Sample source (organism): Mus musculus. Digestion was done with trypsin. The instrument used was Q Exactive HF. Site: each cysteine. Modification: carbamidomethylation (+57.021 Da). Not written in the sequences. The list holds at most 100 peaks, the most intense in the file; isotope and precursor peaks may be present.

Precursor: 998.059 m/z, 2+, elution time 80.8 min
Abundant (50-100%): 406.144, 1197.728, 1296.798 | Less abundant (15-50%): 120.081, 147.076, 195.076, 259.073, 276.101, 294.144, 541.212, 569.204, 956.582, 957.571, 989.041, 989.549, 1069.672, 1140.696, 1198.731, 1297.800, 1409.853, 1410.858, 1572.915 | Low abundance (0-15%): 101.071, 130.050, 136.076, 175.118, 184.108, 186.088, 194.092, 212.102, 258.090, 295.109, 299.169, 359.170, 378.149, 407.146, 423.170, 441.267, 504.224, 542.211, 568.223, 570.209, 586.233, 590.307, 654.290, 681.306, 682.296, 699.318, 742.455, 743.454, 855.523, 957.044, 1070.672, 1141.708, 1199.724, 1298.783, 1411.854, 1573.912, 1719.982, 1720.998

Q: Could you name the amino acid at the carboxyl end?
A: Arginine (R)

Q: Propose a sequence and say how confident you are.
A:
1. QM[Oxidation]FYIVGAITLNNLLLR - very high

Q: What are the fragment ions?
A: 101.07 -> a1 | 120.08 -> imm F | 136.08 -> imm Y | 175.12 -> y1 | 212.10 -> b2-CH4SO | 258.09 -> b2-H2O | 259.07 -> b2-NH3 | 276.10 -> b2 | 295.11 -> M[Oxidation]F internal | 359.17 -> b3-CH4SO | 406.14 -> b3-NH3 | 407.15 -> b3-NH3 M+1 | 423.17 -> b3 | 568.22 -> b4-H2O | 569.20 -> b4-NH3 | 570.21 -> b4-NH3 M+1 | 586.23 -> b4 | 681.31 -> b5-H2O | 682.30 -> b5-NH3 | 699.32 -> b5 | 742.46 -> y6 | 743.45 -> y6 M+1 | 956.58 -> y8 | 989.04 -> prec-H2O++ | 989.55 -> prec-H2O++ M+1 | 1069.67 -> y9 | 1070.67 -> y9 M+1 | 1140.70 -> y10 | 1141.71 -> y10 M+1 | 1197.73 -> y11 | 1198.73 -> y11 M+1 | 1199.72 -> y11 M+2 | 1296.80 -> y12 | 1297.80 -> y12 M+1

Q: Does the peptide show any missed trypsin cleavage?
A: No missed sites.

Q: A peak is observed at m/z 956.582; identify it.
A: m/z 956.582 is assigned as y8, that is, the last 8 residues (TLNNLLLR), charge 1+.